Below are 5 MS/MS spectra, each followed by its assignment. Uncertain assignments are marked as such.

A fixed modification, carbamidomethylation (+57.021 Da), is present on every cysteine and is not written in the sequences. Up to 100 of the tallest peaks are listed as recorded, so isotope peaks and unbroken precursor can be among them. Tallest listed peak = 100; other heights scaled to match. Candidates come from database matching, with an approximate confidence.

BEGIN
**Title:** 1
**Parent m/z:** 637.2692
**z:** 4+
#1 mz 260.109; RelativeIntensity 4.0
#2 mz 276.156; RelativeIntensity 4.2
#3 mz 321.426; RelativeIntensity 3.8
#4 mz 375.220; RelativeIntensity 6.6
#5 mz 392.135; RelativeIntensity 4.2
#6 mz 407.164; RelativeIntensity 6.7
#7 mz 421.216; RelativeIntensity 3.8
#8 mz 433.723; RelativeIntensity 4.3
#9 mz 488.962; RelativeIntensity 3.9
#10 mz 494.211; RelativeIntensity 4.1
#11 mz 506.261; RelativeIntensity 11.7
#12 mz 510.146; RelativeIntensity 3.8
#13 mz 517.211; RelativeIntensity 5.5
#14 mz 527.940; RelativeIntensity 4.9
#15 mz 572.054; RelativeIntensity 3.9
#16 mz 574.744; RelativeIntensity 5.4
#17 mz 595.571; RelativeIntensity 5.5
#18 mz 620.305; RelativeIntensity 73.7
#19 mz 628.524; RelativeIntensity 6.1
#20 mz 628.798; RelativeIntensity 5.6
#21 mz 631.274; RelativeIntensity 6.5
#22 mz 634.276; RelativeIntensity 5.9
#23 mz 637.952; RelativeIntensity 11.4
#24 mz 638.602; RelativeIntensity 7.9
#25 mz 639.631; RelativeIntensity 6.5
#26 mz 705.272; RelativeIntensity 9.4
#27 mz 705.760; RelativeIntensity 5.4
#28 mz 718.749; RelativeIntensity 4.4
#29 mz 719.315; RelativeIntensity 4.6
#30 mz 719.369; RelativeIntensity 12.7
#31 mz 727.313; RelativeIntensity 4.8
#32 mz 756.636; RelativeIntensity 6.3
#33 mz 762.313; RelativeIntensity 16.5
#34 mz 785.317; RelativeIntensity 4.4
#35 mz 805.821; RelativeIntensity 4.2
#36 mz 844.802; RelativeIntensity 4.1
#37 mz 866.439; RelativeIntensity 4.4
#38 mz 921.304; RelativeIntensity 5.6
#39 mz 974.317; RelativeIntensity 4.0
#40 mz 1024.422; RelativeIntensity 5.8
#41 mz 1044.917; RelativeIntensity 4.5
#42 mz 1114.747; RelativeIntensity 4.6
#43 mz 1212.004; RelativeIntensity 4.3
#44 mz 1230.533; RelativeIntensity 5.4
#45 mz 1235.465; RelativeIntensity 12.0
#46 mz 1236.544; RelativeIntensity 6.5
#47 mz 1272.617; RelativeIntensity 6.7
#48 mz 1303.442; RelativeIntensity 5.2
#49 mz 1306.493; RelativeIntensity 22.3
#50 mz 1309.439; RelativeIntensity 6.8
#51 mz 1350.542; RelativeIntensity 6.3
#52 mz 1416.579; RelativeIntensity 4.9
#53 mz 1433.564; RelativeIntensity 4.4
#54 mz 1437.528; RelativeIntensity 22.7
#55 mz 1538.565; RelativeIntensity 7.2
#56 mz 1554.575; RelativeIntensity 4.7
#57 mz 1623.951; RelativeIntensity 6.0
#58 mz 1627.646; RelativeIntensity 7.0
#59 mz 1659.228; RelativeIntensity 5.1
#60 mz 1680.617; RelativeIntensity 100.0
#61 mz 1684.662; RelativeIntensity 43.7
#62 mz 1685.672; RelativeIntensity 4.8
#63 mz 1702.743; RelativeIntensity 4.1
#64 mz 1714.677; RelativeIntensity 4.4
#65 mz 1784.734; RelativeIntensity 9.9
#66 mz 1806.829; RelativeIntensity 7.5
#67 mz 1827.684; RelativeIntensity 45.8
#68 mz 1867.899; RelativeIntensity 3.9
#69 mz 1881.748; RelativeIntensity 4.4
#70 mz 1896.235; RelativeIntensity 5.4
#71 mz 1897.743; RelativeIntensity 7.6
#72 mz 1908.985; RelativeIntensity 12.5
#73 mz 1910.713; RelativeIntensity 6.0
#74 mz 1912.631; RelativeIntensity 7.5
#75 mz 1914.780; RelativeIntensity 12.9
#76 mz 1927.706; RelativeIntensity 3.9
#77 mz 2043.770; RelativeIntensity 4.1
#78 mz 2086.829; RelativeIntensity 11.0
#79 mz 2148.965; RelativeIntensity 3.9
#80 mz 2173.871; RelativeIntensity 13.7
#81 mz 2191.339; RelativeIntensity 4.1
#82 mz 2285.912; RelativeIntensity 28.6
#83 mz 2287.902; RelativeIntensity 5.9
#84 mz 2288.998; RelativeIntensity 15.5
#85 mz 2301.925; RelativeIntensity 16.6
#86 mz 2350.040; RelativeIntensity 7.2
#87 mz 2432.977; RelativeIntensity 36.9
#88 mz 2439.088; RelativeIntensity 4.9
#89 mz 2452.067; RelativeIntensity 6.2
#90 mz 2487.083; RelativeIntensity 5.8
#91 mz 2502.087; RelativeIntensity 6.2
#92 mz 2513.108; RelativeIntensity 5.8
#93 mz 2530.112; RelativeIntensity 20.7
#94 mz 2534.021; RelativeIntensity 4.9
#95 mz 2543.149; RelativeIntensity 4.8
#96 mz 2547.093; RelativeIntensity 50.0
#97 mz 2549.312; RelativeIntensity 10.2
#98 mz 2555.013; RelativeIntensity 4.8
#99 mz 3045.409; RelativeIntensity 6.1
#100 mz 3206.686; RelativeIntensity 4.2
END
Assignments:
276.156	y2
375.220	y3
433.723	y7 2+
506.261	y4
620.305	y5
634.276	b6
719.369	y6
805.821	y14-NH3 2+
866.439	y7
1235.465	b11
1306.493	b12
1437.528	b13
1627.646	y14
1680.617	b16
1684.662	y15
1685.672	y15 M+1
1827.684	b17
2086.829	y19
2173.871	y20
2301.925	y21
2432.977	y22
Suggested sequence: IMQSSSEVGYDAMAGDFVNMVEK with a calcium ion in place of two protons (+37.947 Da); the site is not settled, probable, 90%
Neutral mass: 2545.048 Da

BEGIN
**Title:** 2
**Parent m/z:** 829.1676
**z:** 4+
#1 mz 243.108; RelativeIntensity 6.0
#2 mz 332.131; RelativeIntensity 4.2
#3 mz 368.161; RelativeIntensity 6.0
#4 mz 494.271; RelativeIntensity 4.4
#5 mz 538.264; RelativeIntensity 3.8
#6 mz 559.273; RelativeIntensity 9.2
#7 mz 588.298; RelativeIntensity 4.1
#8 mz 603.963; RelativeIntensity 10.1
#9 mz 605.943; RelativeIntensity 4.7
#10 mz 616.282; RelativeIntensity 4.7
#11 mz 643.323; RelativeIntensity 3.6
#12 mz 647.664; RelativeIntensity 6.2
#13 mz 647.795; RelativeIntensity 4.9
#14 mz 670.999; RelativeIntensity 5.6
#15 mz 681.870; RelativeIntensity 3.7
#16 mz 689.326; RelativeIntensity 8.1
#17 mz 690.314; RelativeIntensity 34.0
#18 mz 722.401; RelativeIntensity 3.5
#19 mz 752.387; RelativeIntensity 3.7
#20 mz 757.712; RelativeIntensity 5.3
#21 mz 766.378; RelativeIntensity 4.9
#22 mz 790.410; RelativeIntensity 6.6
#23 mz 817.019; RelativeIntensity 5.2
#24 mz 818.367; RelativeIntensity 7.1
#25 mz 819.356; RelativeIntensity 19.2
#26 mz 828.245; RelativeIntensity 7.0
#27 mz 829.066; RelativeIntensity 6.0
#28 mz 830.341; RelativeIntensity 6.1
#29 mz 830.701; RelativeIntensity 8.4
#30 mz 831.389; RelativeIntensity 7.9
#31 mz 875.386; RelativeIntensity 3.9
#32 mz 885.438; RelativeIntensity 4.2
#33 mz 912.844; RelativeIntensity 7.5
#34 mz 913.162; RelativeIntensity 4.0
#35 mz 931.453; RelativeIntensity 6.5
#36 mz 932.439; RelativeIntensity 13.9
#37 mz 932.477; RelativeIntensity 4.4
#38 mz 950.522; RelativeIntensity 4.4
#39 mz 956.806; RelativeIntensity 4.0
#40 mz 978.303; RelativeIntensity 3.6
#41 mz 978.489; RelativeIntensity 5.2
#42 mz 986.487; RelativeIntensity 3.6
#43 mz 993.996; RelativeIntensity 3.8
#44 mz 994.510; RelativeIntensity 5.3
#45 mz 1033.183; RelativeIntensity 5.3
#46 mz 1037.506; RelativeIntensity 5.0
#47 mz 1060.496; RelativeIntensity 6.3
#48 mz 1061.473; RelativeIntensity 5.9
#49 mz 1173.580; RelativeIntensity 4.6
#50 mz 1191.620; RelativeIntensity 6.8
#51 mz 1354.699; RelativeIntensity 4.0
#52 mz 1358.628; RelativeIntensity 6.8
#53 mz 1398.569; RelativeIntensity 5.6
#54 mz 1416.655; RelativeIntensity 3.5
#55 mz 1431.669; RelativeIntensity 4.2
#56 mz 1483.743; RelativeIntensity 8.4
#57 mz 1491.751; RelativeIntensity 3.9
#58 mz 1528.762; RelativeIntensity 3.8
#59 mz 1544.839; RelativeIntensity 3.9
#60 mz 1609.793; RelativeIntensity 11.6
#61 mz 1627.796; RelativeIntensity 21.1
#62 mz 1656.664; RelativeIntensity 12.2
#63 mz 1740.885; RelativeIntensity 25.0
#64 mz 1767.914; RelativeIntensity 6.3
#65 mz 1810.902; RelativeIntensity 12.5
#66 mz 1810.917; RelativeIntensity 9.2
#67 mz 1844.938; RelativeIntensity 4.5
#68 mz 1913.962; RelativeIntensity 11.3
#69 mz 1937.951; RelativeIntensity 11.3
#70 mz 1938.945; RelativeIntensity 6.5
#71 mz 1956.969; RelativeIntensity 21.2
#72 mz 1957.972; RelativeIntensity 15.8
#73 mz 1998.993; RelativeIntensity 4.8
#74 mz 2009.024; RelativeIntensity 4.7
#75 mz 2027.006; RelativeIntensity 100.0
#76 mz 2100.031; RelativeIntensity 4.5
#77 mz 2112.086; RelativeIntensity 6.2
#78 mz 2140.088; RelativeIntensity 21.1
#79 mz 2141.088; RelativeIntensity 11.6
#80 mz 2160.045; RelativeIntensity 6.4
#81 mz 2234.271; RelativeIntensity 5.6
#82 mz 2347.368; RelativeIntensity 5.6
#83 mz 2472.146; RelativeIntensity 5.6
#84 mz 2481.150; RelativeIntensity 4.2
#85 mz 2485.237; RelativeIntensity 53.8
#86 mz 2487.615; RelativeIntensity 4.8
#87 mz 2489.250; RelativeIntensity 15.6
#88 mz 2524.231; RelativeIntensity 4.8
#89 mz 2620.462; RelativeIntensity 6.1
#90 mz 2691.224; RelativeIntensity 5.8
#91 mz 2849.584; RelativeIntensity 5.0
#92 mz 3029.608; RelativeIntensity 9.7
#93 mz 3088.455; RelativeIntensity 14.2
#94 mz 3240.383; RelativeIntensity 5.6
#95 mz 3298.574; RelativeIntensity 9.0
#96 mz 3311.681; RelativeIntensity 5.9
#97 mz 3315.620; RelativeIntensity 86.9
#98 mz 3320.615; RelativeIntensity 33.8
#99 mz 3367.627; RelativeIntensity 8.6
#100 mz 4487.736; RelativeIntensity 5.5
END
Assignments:
559.273	y5
690.314	y6
819.356	y7
932.439	y8
978.489	b18 2+
1061.473	y9
1191.620	b22 2+
1354.699	b12
1483.743	b13
1609.793	b15-H2O
1627.796	b15
1740.885	b16
1937.951	b18-H2O
1938.945	b18-H2O M+1
2027.006	b19
2112.086	a20
2140.088	b20
2141.088	b20 M+1
Suggested sequence: IVKPNGEKPDEFESGISQALLELEMN[Ammonia-loss]SDLK, unlikely, 30%
Neutral mass: 3312.641 Da

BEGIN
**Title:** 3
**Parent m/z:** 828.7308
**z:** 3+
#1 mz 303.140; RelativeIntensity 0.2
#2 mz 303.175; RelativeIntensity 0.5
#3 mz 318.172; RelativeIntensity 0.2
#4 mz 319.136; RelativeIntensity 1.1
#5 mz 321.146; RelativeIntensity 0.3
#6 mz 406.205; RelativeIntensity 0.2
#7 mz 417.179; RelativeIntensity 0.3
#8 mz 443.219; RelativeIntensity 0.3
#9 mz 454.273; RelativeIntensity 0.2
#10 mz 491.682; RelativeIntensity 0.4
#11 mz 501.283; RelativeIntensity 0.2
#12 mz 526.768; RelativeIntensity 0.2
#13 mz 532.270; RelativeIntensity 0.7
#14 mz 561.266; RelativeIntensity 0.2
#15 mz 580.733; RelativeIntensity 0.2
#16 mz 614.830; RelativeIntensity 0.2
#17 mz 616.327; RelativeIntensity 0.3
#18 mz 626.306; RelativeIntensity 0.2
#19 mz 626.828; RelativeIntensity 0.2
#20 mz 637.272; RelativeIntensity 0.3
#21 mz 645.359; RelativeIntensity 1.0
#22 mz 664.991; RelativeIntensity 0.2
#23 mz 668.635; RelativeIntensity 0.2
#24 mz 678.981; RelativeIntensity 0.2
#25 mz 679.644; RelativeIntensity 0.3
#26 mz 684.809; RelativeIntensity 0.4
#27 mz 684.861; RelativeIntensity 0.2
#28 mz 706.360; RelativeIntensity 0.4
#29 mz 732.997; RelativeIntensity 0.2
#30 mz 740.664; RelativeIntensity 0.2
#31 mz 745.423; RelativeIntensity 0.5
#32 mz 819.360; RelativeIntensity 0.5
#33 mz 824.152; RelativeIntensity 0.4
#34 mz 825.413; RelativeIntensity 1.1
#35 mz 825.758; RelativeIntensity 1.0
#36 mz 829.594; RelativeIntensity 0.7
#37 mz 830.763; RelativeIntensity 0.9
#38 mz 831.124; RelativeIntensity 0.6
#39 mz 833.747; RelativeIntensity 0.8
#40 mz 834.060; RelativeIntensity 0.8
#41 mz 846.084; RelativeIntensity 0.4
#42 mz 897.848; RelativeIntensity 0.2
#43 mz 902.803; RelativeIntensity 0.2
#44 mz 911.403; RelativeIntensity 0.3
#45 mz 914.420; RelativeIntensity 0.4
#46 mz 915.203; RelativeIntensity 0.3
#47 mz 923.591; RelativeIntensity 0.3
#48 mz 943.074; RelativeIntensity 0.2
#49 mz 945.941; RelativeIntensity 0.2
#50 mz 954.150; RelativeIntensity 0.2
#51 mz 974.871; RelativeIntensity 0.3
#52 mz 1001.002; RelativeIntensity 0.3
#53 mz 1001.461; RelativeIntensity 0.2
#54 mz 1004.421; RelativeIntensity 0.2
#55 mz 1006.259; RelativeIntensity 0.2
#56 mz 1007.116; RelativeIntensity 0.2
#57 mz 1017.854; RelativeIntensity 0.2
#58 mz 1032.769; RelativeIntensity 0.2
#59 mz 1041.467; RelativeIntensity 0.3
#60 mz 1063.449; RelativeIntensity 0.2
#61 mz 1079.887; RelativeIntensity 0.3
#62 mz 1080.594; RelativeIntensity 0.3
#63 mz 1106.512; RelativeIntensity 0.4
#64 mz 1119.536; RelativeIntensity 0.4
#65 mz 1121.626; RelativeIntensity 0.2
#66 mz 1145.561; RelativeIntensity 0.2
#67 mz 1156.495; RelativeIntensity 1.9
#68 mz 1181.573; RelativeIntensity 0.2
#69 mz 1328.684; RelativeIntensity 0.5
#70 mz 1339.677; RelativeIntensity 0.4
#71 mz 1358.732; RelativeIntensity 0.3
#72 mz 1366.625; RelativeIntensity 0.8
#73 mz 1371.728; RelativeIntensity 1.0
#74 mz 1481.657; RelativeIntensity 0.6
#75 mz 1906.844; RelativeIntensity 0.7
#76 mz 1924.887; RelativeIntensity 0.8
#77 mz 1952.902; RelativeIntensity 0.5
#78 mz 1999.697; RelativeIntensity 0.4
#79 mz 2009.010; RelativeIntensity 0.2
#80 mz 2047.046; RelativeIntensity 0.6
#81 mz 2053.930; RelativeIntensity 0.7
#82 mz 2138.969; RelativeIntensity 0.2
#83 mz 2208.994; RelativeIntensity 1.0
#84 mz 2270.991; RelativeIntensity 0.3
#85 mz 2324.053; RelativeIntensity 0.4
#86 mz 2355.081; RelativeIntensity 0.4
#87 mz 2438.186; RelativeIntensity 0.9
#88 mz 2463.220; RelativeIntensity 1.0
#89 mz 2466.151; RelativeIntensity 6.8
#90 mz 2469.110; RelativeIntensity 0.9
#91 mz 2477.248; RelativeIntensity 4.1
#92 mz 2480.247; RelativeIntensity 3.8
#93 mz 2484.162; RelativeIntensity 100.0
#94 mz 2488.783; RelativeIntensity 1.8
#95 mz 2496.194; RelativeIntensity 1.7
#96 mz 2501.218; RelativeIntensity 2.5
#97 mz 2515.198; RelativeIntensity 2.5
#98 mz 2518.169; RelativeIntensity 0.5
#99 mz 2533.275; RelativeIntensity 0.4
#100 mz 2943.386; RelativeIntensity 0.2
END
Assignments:
319.136	b3
532.270	y5
616.327	y12 2+
645.359	y6
911.403	b17-H2O 2+
1156.495	b10
1328.684	y13
1481.657	y14
1924.887	y18
1952.902	b18
2484.162	precursor
Suggested sequence: NGFIQSLKDDPSQSANVLGEAQK with a potassium ion in place of a proton (+37.956 Da) (unlocalised), possible, 40%
Neutral mass: 2483.171 Da

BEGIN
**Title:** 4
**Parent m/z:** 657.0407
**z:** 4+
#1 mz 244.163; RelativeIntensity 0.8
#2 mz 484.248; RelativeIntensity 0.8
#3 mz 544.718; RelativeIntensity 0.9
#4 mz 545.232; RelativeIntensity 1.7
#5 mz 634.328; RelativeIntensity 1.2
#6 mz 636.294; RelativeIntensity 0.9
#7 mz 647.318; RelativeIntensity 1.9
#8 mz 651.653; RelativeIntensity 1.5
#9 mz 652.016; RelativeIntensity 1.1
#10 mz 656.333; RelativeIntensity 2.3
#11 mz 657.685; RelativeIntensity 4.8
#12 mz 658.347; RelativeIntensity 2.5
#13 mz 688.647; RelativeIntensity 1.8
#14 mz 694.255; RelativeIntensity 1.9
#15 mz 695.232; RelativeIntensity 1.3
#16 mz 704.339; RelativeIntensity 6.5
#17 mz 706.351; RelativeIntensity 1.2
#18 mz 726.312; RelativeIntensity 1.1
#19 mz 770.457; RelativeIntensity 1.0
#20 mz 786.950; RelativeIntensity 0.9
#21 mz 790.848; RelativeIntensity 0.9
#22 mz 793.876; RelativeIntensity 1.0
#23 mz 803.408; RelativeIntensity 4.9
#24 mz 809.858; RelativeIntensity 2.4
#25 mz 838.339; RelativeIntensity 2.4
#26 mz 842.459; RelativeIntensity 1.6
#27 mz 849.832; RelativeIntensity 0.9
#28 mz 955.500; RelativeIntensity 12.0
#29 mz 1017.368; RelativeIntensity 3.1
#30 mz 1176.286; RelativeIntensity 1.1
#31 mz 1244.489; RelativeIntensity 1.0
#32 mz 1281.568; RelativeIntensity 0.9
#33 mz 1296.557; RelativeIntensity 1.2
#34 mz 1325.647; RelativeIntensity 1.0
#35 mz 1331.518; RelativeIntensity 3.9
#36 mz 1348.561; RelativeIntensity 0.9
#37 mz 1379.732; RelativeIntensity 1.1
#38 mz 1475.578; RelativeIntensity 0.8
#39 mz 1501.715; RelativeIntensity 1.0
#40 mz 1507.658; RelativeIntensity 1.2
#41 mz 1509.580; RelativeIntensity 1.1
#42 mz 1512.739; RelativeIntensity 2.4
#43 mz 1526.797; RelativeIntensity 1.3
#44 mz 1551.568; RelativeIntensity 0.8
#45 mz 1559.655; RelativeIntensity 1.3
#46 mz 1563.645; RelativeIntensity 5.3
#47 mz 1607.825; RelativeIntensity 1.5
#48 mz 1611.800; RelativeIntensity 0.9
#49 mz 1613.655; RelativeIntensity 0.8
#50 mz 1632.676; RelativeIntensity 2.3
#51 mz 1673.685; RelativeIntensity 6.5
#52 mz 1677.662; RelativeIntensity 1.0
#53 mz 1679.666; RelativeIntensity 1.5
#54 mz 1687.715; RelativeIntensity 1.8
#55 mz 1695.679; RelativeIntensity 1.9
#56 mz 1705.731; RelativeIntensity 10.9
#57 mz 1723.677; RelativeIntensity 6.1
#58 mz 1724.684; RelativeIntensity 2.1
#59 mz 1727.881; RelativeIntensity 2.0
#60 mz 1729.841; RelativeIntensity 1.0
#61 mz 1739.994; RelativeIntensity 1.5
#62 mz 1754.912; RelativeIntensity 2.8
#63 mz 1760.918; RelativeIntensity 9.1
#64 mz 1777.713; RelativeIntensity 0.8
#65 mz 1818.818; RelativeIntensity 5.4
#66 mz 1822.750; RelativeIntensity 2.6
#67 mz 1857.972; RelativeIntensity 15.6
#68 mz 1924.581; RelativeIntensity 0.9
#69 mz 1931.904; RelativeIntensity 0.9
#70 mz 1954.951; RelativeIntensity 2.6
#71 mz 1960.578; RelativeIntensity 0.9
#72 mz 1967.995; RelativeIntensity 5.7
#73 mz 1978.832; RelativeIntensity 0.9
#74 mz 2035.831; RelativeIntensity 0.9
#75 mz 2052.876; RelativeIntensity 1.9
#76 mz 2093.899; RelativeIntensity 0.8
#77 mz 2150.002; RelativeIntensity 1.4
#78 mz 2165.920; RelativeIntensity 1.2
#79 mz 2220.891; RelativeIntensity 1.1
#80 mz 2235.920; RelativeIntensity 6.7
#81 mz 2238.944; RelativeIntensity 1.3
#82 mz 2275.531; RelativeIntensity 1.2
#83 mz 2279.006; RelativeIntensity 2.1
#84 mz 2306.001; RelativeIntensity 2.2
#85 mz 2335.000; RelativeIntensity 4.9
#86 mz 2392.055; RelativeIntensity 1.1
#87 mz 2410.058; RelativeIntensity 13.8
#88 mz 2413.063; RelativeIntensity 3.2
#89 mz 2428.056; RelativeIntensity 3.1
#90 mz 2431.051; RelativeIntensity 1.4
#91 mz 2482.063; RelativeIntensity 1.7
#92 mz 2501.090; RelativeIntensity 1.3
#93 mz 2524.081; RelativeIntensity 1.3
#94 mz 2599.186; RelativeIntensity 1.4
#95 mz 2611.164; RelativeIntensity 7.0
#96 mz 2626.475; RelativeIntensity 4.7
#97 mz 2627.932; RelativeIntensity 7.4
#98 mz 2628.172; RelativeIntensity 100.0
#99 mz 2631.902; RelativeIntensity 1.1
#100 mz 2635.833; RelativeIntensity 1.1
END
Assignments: no assignments
Suggested sequence: no peptide assigned
Neutral mass: 2624.134 Da

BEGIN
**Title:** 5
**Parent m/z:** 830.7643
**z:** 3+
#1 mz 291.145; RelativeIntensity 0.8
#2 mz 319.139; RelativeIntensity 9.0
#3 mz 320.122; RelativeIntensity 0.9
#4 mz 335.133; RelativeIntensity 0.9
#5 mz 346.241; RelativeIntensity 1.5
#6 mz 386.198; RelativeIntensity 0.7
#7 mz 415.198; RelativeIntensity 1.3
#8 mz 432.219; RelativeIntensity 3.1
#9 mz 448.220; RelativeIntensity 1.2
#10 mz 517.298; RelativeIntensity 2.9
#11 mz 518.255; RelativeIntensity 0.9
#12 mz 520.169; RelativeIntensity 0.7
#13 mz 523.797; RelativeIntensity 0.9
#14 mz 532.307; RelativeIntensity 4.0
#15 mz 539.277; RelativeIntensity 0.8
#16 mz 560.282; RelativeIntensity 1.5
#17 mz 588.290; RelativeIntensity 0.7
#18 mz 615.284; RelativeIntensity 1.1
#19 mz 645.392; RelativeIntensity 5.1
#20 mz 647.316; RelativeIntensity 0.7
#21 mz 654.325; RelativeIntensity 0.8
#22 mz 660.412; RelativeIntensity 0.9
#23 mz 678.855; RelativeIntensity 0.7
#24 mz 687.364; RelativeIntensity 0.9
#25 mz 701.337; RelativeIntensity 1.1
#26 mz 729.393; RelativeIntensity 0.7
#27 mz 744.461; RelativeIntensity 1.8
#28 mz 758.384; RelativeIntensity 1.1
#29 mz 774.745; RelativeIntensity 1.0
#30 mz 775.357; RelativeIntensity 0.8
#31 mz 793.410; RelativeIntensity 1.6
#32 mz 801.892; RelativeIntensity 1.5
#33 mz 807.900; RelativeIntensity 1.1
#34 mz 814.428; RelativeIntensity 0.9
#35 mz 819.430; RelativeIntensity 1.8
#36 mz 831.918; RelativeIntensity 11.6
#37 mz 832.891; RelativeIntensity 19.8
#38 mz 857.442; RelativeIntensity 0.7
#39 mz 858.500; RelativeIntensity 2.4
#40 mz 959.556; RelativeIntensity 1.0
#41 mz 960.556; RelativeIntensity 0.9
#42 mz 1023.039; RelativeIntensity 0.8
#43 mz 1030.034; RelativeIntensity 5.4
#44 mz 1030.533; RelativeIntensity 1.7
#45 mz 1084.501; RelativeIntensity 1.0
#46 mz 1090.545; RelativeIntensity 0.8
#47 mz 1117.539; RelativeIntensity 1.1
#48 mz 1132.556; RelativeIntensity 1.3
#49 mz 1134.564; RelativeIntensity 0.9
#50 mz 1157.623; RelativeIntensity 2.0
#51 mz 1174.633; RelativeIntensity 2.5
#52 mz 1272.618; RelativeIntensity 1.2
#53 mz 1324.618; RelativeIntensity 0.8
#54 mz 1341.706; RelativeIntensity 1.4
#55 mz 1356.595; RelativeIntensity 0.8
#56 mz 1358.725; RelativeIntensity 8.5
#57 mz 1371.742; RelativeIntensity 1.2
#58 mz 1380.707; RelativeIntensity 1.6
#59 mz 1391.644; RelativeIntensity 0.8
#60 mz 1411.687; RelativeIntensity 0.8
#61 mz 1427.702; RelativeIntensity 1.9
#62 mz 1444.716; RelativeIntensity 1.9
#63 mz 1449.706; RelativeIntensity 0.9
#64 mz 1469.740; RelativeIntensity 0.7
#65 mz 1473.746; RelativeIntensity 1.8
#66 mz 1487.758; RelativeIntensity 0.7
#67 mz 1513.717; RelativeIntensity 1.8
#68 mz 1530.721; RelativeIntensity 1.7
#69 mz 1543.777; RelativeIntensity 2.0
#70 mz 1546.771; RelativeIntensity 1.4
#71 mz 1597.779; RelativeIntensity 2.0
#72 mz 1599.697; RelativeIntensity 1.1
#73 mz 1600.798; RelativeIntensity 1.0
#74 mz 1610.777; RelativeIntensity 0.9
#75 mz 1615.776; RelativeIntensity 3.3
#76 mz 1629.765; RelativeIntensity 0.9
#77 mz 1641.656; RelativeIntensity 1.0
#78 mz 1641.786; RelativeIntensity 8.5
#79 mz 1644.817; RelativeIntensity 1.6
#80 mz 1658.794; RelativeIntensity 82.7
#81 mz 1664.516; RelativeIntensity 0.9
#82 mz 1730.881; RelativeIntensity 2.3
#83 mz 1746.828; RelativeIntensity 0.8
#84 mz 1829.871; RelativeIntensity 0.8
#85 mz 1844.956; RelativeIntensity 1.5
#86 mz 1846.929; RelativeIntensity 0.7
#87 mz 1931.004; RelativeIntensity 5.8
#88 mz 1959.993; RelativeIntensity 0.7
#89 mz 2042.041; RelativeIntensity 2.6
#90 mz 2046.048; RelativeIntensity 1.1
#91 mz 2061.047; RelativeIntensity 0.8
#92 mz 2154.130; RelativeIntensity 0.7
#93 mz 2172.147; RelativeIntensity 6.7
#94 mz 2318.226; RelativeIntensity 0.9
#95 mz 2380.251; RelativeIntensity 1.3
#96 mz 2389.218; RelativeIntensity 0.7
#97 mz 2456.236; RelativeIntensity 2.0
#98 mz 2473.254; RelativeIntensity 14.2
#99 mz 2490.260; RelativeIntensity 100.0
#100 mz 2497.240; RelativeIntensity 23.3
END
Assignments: no assignments
Suggested sequence: no reliable match
Neutral mass: 2489.271 Da

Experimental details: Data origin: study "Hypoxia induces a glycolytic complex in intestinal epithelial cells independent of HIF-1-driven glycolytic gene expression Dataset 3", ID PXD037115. Biological source: Homo sapiens. The study asks how hypoxia promotes glycolysis beyond HIF-1-driven transcription of glycolytic enzymes. Rate-limiting glycolytic enzymes were immunoprecipitated from Caco-2 intestinal epithelial cells kept in normoxia or hypoxia (1% O2), and their interactomes were analysed by mass spectrometry. The protein sample was treated with trypsin for digestion. Instrument used: Q Exactive. Where isotope peaks gave a fragment's charge, it was converted to its singly charged m/z.